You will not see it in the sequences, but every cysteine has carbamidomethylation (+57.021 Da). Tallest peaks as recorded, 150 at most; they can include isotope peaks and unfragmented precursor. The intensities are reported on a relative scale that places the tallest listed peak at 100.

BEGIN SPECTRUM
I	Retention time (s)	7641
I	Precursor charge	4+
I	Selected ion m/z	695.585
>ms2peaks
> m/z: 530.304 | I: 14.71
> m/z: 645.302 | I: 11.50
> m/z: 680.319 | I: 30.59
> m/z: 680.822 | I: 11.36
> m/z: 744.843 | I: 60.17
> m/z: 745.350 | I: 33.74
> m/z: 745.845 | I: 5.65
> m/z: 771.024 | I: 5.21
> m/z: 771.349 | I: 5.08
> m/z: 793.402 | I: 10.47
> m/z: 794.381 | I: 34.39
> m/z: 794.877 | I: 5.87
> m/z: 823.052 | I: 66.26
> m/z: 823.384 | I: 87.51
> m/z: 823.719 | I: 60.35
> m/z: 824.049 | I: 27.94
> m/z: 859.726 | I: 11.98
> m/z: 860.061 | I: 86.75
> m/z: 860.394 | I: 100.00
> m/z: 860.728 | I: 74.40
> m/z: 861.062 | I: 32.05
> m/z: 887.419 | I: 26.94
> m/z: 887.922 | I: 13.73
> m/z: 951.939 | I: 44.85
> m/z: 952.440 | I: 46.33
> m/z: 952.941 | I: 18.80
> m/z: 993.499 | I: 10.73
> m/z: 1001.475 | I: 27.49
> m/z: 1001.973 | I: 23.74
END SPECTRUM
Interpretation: ALQGVDGHVEWVEAERPTCDAGQVR
Conf.: probable
Modified residues: only the fixed ones
Monoisotopic mass: 2778.3144 Da
Matched intensity: 65%
Backbone bonds with an ion: 9 of 24
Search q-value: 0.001
Precursor neutral mass: 2778.311 Da
Stretches of unproven order: A1-Q3, G4-V5, D6-H8, A14-D20, A21-R25
Interpreted peaks: 530.30 is y5; 680.32 is y12^2+; 680.82 is y12^2+ 13C; 744.84 is y13^2+; 745.35 is y13^2+ 13C; 745.85 is y13^2+ 13C2; 771.02 is y20^3+; 794.38 is y14^2+; 794.88 is y14^2+ 13C; 823.05 is y22^3+; 823.38 is y22^3+ 13C; 823.72 is y22^3+ 13C2; 824.05 is y22^3+ 13C3; 887.42 is y15^2+; 887.92 is y15^2+ 13C; 951.94 is y16^2+; 952.44 is y16^2+ 13C; 952.94 is y16^2+ 13C2; 1001.48 is y17^2+; 1001.97 is y17^2+ 13C

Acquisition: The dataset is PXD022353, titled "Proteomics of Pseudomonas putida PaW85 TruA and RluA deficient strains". Source species: Pseudomonas putida KT2440. Peptides were produced with trypsin as the protease. Data were collected on LTQ Orbitrap XL.